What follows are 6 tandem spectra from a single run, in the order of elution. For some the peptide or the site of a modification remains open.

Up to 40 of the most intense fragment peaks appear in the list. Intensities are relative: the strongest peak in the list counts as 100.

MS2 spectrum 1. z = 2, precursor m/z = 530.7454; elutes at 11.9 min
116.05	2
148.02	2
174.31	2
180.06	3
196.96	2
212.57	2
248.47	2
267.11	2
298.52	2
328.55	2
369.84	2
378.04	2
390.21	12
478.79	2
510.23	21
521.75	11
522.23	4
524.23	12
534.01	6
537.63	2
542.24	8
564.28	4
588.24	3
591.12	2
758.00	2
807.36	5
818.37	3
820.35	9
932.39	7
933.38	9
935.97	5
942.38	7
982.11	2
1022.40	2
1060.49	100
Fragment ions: 390.21 y4; 932.39 y8; 542.24 b4; 524.23 b4-H2O; 521.75 parent-H2O(2+); 522.23 parent-NH3(2+)
Rank 1: KGLY(+79.97)EGTGR (high)
Modified residues: phosphorylation on Y4; Precursor neutral mass: 1059.476 Da; Residues whose order the peaks leave open: G2-Y4, G6-R9

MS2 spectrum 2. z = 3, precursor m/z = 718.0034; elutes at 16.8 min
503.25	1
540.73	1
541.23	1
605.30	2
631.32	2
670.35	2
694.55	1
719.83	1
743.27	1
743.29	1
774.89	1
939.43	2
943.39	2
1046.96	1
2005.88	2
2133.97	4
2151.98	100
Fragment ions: 743.27 y5; 943.39 y7; 540.73 y8(2+); 503.25 b5; 631.32 b6; 605.30 b12(2+); 2005.88 b18; 939.43 y17-NH3(2+); 2151.98 parent; 541.23 y8(2+) 13C
Rank 1: RTSSAQVEGGVHSLHSY(+79.97)EK (moderate); RTSSAQVEGGVHSLHS(+79.97)YEK (very low)
From protein: Inosine-5'-monophosphate dehydrogenase 2 (IMPDH2, P12268); Location: 493-511; Taxon: Homo sapiens; Precursor neutral mass: 2150.988 Da

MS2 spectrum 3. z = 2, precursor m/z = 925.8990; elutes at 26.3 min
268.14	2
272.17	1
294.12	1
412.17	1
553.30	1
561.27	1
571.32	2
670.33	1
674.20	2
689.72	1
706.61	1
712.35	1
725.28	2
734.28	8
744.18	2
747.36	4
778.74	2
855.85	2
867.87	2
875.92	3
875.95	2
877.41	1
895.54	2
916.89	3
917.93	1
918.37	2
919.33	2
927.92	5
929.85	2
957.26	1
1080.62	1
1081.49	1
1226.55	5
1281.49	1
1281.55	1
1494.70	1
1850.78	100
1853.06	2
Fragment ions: 571.32 y5; 895.54 y8; 747.36 y13(2+); 553.30 y5-H2O; 674.20 b5-H2O; 916.89 parent-H2O(2+); 1850.78 parent
Rank 1: NY(+79.97)GYNPS(+79.97)PVKPEGLR (low); NY(+79.97)GY(+79.97)NPSPVKPEGLR (very low); NYGY(+79.97)NPS(+79.97)PVKPEGLR (very low)
Precursor neutral mass: 1849.783 Da

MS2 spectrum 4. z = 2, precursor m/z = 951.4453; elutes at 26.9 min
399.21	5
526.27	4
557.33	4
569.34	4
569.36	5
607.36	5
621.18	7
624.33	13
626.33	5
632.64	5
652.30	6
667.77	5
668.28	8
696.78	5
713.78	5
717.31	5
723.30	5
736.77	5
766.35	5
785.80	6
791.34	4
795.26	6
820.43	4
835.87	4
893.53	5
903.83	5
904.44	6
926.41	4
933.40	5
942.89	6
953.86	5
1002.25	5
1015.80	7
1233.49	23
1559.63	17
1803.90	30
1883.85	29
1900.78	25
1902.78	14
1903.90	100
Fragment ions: 399.21 y3; 624.33 y5; 1233.49 y10; 667.77 y11(2+); 723.30 y12-NH3(2+)
Rank 1: NILVQTPESES(+79.97)PQSHR (moderate); NILVQTPES(+79.97)ESPQSHR (very low)
From protein: E3 ubiquitin-protein ligase TRIM9 (TRIM9, Q9C026); Location: 36-51; Taxon: Homo sapiens; Precursor neutral mass: 1900.876 Da

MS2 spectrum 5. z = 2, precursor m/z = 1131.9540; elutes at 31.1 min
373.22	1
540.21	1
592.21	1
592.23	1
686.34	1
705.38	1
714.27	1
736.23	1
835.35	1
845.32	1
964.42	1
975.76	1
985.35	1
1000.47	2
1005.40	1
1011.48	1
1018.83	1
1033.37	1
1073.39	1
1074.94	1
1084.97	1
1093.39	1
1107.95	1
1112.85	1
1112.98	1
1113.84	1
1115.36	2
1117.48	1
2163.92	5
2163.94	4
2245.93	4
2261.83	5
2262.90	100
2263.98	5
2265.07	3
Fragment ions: 540.21 y4; 714.27 y6; 686.34 b6; 985.35 b16-H2O(2+); 2262.90 parent
Rank 1: LSEAVWQPEEHY(+79.97)SSS(+79.97)PEK (low); LS(+79.97)EAVWQPEEHYSSS(+79.97)PEK (very low)
Precursor neutral mass: 2261.893 Da

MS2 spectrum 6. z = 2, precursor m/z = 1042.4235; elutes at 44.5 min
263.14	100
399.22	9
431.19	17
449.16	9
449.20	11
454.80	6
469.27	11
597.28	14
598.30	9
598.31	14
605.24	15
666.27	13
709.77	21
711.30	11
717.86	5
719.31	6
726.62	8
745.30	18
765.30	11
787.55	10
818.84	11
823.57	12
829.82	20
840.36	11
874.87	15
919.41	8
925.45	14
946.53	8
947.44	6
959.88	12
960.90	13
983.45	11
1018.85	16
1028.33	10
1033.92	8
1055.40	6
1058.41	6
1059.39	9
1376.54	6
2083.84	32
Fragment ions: 263.14 y2; 449.20 y4; 711.30 y6; 598.30 b5; 959.88 b16(2+); 431.19 y4-H2O; 1033.92 parent-NH3(2+); 2083.84 parent
Rank 1: HFIAEY(+79.97)DTSTQDFGEPF (moderate); HFIAEYDTS(+79.97)TQDFGEPF (very low); HFIAEYDT(+79.97)STQDFGEPF (very low)
From protein: Isoform 2 of Periphilin-1 (PPHLN1, Q8NEY8-2); Location: 358-374; Taxon: Homo sapiens; Precursor neutral mass: 2082.832 Da

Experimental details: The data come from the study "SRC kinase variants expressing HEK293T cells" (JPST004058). The sample was obtained from Homo sapiens. The sample: strain: HEK293T; material: cell lysate; extract: TiO2 phosphopeptide enrichment. Protease used: trypsin.